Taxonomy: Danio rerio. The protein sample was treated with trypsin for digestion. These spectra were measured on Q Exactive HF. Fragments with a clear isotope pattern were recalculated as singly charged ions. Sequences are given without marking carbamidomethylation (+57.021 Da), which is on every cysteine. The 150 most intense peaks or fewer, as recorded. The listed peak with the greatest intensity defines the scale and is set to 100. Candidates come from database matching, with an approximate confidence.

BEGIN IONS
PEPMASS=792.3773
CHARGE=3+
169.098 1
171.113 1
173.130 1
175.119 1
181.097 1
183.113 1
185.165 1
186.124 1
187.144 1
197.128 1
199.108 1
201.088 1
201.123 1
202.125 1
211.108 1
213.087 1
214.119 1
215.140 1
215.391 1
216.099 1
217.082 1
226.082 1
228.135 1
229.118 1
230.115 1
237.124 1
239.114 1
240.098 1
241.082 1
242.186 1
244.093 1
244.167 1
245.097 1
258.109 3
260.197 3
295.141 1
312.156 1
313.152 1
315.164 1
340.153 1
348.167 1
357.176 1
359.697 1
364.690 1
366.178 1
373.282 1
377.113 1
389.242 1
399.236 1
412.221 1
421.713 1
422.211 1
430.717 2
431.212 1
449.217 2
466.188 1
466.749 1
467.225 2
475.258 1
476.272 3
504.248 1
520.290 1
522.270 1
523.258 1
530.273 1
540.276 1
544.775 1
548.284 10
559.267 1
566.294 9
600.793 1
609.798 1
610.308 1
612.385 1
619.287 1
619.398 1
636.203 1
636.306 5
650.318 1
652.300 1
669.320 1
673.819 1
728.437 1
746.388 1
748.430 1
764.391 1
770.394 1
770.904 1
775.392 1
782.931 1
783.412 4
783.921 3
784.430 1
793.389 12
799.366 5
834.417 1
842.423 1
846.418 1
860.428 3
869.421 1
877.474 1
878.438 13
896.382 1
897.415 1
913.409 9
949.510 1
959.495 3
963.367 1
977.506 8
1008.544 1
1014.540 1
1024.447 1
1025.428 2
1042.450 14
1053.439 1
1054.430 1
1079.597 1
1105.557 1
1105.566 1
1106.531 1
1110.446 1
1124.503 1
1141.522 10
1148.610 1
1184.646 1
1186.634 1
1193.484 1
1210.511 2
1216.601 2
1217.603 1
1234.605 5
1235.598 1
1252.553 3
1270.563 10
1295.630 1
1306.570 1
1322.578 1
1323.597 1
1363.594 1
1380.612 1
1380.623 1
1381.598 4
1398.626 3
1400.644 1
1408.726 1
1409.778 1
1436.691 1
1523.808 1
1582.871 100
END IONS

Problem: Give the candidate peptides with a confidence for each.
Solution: EVHTVPTNVQEVENYCSELK (confidence 0.99)

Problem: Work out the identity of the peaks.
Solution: 171.113 is int(PT-CO), 181.097 is int(PT-H2O), 186.124 is int(NV-CO), 197.128 is int(VP), 199.108 is int(PT), 201.123 is a2, 202.125 is a2+i, 211.108 is b2-H2O, 214.119 is int(NV), 216.099 is int(TN), 217.082 is int(SE), 226.082 is int(EN-H2O), 228.135 is int(VQ), 229.118 is b2, 230.115 is int(QE-CO), 239.114 is int(HT), 240.098 is int(QE-H2O), 242.186 is y2-H2O, 244.093 is int(EN), 245.097 is int(EN)+i, 258.109 is int(QE), 260.197 is y2, 295.141 is int(PTN-H2O), 313.152 is int(PTN), 315.164 is int(TNV), 348.167 is b3-H2O, 357.176 is int(VQE), 366.178 is b3, 377.113 is int(CSE), 389.242 is y3, 412.221 is int(VPTN), 430.717 is b8-H2O(2+), 431.212 is b8-NH3(2+), 449.217 is b4-H2O, 467.225 is b4, 476.272 is y4, 540.276 is int(PTNVQ), 544.775 is b10-NH3(2+), 548.284 is b5-H2O, 566.294 is b5, 636.306 is y5, 669.320 is int(PTNVQE), 746.388 is b7-H2O, 764.391 is b7, 799.366 is y6, 860.428 is b8-H2O, 878.438 is b8, 896.382 is y7-NH3, 913.409 is y7, 949.510 is a9, 959.495 is b9-H2O, 977.506 is b9, 1024.447 is y8-H2O, 1025.428 is y8-NH3, 1042.450 is y8, 1105.557 is b10, 1124.503 is y9-NH3, 1141.522 is y9, 1216.601 is b11-H2O, 1217.603 is b11-H2O+i, 1234.605 is b11, 1235.598 is b11+i, 1252.553 is y10-H2O, 1270.563 is y10, 1380.612 is y11-H2O, 1381.598 is y11-NH3, 1398.626 is y11

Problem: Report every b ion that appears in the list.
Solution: b2, b3, b4, b5, b7, b8, b9, b10 and b11.

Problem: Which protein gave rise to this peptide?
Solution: Plectin isoform X1 (plecb, A0A8M9PDC8), residues 2520 to 2539.